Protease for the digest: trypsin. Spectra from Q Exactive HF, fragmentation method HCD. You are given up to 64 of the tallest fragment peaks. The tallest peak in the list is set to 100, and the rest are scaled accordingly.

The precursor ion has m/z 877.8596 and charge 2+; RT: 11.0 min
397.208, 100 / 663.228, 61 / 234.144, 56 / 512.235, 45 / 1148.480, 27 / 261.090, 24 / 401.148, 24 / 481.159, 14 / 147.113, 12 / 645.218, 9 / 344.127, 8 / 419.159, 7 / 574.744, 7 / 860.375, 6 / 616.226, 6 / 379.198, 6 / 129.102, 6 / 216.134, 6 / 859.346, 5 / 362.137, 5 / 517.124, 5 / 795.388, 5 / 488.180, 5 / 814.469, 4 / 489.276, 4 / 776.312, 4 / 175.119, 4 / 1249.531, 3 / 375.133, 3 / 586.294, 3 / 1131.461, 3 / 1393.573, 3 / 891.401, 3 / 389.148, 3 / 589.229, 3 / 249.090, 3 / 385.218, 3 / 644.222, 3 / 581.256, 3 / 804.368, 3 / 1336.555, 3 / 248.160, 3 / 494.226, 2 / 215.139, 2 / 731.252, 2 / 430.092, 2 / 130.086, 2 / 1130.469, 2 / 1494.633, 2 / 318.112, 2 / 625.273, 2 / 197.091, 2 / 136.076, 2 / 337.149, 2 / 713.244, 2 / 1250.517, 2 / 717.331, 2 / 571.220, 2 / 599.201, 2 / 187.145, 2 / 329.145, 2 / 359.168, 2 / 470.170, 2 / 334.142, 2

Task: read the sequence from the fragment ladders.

Precursor at m/z 877.8596 and 2+, hence neutral mass 1753.705 Da.

y series, reading in from the C-terminus, initial value water plus a proton (19.018):
y1 147.113: +128.095 = K
y2 248.160: +101.047 = T
y3 385.218: +137.058 = H
y5 586.294: +201.076 = tentatively N + S, order unknown
y6 717.331: +131.037 = M
y7 804.368: +87.037 = S
y8 891.401: +87.033 = S
y10 1148.480: +257.079 = tentatively C(+57.02) + P, order unknown
y11 1249.531: +101.051 = T
y12 1336.555: +87.024 = S
y13 1393.573: +57.018 = G
y14 1494.633: +101.060 = T
What remains between the final y ion and the whole peptide (MH+)? 260.08 = tentatively E + M, order unknown

b series (read from the N-terminus; start 1.007, a proton):
b2 261.090: +260.083 = tentatively E + M, order unknown
b3 362.137: +101.047 = T
b4 419.159: +57.022 = G

That gives [260.083]TGST[257.079]SSM[201.076]HTK; these steps do not settle the rest.

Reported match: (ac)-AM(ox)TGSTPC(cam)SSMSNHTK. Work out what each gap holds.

260.083 Da is (ac)-AM(ox), whose residues add up to 260.083.
257.079 Da is PC(cam), whose residues add up to 257.083.
201.076 Da is SN, whose residues add up to 201.075.
The whole peptide comes to 1753.707 Da, against 1753.705 measured.

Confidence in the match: almost certain
Peak identities:
mz,ion
129.102,y1-H2O
130.086,y1-NH3
147.113,y1
197.091,b2-CH4SO
248.160,y2
261.090,b2
334.142,a3
344.127,b3-H2O
362.137,b3
385.218,y3
401.148,b4-H2O
419.159,b4
488.180,b5-H2O
574.744,y10 2+
586.294,y5
589.229,b6-H2O
625.273,y11 2+
717.331,y6
804.368,y7
891.401,y8
1130.469,y10-H2O
1131.461,y10-NH3
1148.480,y10
1249.531,y11
1336.555,y12
1393.573,y13
1494.633,y14